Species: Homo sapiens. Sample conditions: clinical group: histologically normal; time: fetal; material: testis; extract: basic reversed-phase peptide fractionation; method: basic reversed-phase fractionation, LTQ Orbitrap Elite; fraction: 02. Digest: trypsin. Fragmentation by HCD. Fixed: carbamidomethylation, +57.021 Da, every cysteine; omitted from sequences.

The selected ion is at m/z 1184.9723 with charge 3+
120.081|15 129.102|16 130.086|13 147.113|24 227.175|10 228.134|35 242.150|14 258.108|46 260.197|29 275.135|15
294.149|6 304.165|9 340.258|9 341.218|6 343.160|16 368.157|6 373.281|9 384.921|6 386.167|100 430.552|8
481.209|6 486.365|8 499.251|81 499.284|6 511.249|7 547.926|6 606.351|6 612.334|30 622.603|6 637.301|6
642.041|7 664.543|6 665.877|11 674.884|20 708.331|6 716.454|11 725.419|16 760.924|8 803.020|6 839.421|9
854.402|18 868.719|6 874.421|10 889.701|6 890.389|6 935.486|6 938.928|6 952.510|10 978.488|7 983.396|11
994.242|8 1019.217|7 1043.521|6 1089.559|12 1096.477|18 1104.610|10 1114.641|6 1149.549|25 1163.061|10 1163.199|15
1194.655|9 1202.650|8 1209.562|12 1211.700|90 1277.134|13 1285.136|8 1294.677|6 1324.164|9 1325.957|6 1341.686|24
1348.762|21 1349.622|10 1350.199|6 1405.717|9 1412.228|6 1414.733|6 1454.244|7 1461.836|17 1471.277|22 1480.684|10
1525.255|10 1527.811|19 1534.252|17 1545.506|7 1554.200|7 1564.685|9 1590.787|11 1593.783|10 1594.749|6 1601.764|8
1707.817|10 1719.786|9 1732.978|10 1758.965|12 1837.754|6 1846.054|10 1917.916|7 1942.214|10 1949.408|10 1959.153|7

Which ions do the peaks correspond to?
{"y1": 147.113, "y2": 260.197, "y3": 373.281, "y4": 486.365, "y6": 716.454, "y10": 1114.641, "y11": 1211.700, "y11^2": 606.351, "y12": 1348.762, "y12^2": 674.884, "y13": 1461.836, "y16": 1732.978, "y17": 1846.054, "y18": 1959.153, "y24^2": 1350.199, "y25^2": 1414.733, "y26^2": 1471.277, "y27^2": 1527.811, "b2": 258.108, "b3": 386.167, "b4": 499.251, "b5": 612.334, "b6": 725.419, "b12": 1480.684, "b13": 1594.749, "b14": 1707.817, "b14^2": 854.402, "b22^2": 1277.134, "b27^2": 1534.252, "b28^2": 1590.787, "y1-H2O": 129.102, "y1-NH3": 130.086, "y11-NH3": 1194.655, "y12-H2O^2": 665.877, "y24-NH3^2": 1341.686, "y25-H2O^2": 1405.717, "b3-H2O": 368.157, "b27-H2O^2": 1525.255, "internal II": 227.175, "internal VQ": 228.134, "internal QI": 242.150, "internal IIL": 340.258, "internal VQI": 341.218}

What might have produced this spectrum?
(carb)-DVQIILESCHNQNILGTILHPNGNITELLLK
Chance of being right: 90%

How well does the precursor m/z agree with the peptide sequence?
Calculated m/z 1184.9663 implies an error of +5.1 ppm.

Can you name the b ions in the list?
b2, b3, b4, b5, b6, b12, b13, b14, b22, b27 and b28.

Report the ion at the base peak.
Peak at m/z 386.167, assigned b3: the first 3 residues (DVQ), charge 1+.

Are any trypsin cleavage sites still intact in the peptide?
There are none.